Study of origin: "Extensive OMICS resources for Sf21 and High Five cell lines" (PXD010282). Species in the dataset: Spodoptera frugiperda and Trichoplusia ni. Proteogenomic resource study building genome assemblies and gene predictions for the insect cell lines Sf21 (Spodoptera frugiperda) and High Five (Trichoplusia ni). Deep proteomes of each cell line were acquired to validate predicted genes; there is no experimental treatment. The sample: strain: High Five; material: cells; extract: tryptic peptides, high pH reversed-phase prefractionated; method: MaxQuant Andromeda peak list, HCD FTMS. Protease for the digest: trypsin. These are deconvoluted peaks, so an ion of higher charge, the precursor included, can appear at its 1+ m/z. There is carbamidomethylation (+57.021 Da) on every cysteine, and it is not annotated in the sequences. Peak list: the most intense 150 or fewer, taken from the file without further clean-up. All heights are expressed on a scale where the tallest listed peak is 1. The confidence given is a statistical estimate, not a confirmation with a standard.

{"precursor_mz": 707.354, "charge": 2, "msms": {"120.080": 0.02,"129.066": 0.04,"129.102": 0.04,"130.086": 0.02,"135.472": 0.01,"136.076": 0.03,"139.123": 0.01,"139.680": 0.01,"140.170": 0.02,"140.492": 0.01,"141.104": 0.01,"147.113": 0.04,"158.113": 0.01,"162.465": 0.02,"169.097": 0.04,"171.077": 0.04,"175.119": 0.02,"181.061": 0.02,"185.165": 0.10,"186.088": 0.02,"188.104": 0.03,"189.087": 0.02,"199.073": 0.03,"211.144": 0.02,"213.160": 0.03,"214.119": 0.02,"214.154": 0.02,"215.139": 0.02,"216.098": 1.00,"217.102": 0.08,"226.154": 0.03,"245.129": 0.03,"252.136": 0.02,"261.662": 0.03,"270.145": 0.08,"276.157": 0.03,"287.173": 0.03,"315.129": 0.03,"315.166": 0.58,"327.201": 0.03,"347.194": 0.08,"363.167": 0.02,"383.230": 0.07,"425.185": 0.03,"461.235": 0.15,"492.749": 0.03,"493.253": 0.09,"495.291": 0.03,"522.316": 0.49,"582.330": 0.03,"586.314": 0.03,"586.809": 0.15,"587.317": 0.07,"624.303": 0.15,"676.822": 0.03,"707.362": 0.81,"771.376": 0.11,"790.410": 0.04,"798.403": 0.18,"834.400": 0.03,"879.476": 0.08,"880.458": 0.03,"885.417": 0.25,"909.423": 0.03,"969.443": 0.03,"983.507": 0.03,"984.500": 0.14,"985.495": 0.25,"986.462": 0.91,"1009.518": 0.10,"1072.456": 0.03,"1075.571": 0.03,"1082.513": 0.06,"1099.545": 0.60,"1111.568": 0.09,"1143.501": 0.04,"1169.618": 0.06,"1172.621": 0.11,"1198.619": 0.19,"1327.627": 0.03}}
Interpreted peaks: 147.113 y1+, 276.157 y2+, 347.194 y3+, 461.235 y4+, 624.303 y5+, 771.376 y6+, 885.417 y7+, 986.462 y8+, 1099.545 y9+, 1198.619 y10+, 216.098 b2+, 315.166 b3+, 790.410 b7+, 129.102 y1-H2O+, 130.086 y1-NH3+, 969.443 y8-NH3+, 1082.513 y9-NH3+, 199.073 b2-NH3+, 188.104 a2+, 287.173 a3+, 707.362 precursor++, 185.165 internal VI-CO, 186.088 internal NA, 213.160 internal VI, 214.119 internal NV, 215.139 internal IT, 315.129 internal NAE, 327.201 internal NVI, 363.167 internal TNF, 425.185 internal NFY, 120.080 imm(F), 136.076 imm(Y), 217.102 b2+ isotope
Peptide matches:
* TNVITNFYNAEK	99%
Mods: none
Molecular formula: C63H96N16O21
Monoisotopic mass: 1412.6936 Da
Share of listed intensity explained: 67%
Bonds covered: 10 of 11
From protein: ATP-dependent RNA helicase (LOC113496756, A0A7E5VU63)
Measured neutral mass: 1412.693 Da